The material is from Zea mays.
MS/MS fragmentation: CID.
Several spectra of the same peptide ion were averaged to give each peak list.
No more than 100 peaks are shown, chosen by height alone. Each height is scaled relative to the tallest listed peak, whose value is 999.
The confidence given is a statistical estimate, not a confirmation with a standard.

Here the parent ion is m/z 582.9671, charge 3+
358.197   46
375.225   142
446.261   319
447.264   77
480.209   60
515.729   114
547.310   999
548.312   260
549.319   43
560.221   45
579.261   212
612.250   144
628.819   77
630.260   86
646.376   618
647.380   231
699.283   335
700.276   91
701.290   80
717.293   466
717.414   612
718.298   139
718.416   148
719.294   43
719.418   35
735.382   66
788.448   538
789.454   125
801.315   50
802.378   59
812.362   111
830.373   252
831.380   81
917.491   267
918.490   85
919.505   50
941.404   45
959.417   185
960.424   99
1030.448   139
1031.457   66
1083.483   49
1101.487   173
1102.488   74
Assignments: 375.225: y3 +ISR, 446.261: y4 +A, 547.310: y5 +T, 646.376: y6 +V, 717.414: y7 +A, 788.448: y8 +A, 917.491: y9 +E, 630.260: b6, 717.293: b7 +S, 830.373: b8 +I, 959.417: b9 +E, 480.209: b9 2+, 1030.448: b10 +A, 515.729: b10 2+, 1101.487: b11 +A, 612.250: b6-H2O, 699.283: b7-H2O, 812.362: b8-H2O, 941.404: b9-H2O, 1083.483: b11-H2O, 802.378: a8, 447.264: y4 M+1, 548.312: y5 M+1, 549.319: y5 M+2, 647.380: y6 M+1, 700.276: b7-H2O M+1, 701.290: b7-H2O M+2, 718.298: b7 M+1, 718.416: y7 M+1, 719.294: b7 M+2, 719.418: y7 M+2, 789.454: y8 M+1, 831.380: b8 M+1, 918.490: y9 M+1, 919.505: y9 M+2, 960.424: b9 M+1, 1031.457: b10 M+1, 1102.488: b11 M+1
Putative IDs:
1) EKGEDASIEAAVTAISR, probability 0.99
Modified residues: none
Explained intensity: 94%
Bonds covered: 9 of 16
Residues the ladder does not order: E1-A6, I15-R17